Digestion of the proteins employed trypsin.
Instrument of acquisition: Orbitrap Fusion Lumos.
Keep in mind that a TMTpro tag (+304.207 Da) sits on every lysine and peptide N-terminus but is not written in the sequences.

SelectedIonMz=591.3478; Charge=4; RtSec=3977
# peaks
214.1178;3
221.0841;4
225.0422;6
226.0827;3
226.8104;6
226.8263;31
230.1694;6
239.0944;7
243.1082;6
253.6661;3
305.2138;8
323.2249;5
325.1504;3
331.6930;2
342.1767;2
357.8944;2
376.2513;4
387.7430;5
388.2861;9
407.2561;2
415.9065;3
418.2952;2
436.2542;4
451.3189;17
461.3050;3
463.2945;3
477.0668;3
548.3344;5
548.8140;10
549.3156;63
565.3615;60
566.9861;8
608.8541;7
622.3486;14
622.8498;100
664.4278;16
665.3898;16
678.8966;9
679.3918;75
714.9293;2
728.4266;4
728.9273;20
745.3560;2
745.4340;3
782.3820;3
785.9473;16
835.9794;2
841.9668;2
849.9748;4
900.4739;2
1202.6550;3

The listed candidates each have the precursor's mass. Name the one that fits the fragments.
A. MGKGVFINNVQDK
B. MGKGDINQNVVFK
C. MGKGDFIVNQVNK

Answer: C

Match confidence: 99%
Peaks accounted for:
451.3189 y(1)
565.3615 y(2)
664.4278 y(3)
436.2542 b(1)
463.2945 b(3)^2
549.3156 b(5)^2
622.8498 b(6)^2
679.3918 b(7)^2
728.9273 b(8)^2
785.9473 b(9)^2
849.9748 b(10)^2
548.3344 y(2)-NH3
214.1178 internal VN
243.1082 internal NQ
342.1767 internal VNQ
305.2138 cleaved tag